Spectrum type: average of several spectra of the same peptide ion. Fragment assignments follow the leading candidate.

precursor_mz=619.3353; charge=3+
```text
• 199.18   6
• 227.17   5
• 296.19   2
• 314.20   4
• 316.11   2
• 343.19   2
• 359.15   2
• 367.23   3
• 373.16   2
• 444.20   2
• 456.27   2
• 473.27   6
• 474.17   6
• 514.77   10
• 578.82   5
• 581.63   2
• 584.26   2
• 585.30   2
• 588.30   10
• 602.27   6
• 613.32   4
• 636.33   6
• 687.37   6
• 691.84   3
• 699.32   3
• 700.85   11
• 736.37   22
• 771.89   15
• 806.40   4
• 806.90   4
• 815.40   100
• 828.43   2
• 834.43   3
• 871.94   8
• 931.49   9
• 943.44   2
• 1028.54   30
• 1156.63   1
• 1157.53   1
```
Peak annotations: 473.27 is y4; 588.30 is y5; 687.37 is y6; 834.43 is y7; 931.49 is y8; 1028.54 is y9; 514.77 is y9^2; 1156.63 is y10; 578.82 is y10^2; 636.33 is y11^2; 700.85 is y12^2; 736.37 is y13^2; 771.89 is y14^2; 815.40 is y15^2; 871.94 is y16^2; 581.63 is y16^3; 227.17 is b2; 314.20 is b3; 456.27 is b5; 828.43 is b8; 691.84 is y12-18^2; 806.40 is y15-18^2; 296.19 is b3-18; 367.23 is b4-18; 199.18 is a2; 613.32 is parent-18^3; 316.11 is int. AED; 343.19 is int. ISAA; 359.15 is int. SAAE; 373.16 is int. EDK; 444.20 is int. AEDK; 806.90 is y15-18^2 M+1
Interpretation: LISAAEDKPPFVDLANR
Match confidence: 0.99
Competing matches: -
Modifications: none | Formula: C83H134N22O26 | Calculated monoisotopic mass: 1854.9840 Da | Explained intensity: 93%

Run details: The sample was taken from Zea mays. Fragmented using CID.